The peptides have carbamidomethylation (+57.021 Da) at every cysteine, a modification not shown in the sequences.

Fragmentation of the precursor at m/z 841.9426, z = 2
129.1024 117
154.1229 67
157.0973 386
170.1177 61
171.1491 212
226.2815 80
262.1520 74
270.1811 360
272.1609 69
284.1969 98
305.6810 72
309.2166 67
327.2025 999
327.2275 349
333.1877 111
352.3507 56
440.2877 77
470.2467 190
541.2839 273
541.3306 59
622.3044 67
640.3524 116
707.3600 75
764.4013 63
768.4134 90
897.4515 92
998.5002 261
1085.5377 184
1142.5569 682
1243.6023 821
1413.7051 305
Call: [Carbamyl]-LLGLTGSTEQVAHASR - 0.90
Mods: carbamylation on the N-terminus | Chemical formula: C70H119N23O25 | Monoisotopic mass: 1681.8747 Da | Bond coverage: 14 of 15 | Protein match: Protein SCO2 homolog, mitochondrial (Sco2, Q8VCL2)
Marked peaks: 129.10: a1; 157.10: b1; 262.15: y2; 270.18: b2; 272.16: int GLT; 284.20: int LGL; 327.20: b3; 333.19: y3; 440.29: b4; 470.25: y4; 541.28: y5; 541.33: b5; 622.30: y12^2; 640.35: y6; 707.36: y14^2; 768.41: y7; 897.45: y8; 998.50: y9; 1085.54: y10; 1142.56: y11; 1243.60: y12; 1413.71: y14

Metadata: The material is from Mus musculus. The peptides result from digestion with trypsin. Fragmentation: HCD.